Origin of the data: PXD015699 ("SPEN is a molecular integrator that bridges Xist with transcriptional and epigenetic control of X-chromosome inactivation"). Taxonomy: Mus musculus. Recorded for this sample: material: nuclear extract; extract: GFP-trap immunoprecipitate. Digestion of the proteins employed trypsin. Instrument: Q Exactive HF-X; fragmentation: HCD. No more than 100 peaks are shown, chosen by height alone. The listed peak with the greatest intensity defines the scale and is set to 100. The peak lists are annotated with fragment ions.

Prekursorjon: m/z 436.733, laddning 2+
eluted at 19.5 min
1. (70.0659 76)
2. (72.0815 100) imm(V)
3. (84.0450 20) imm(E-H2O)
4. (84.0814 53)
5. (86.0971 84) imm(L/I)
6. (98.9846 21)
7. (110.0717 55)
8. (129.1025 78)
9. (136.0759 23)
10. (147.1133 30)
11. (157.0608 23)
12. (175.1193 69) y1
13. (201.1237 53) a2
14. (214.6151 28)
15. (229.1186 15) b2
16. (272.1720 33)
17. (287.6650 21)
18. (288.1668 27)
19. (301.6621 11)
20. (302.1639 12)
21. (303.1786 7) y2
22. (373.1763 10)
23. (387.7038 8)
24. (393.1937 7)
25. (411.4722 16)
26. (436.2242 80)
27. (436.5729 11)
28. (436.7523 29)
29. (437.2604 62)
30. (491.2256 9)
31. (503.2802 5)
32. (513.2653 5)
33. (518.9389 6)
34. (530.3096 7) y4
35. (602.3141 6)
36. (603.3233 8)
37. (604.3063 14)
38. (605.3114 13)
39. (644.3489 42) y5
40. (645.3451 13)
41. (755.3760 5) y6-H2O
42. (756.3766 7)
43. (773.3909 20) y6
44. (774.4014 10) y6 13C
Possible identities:
1. VENNLQR (99%)
Elemental formula: C35H61N13O13
Matched intensity: 35%
Cleavages seen: 5 of 6
Species: Mus musculus
Measured neutral mass: 871.451 Da
Order taken from the database: N4-L5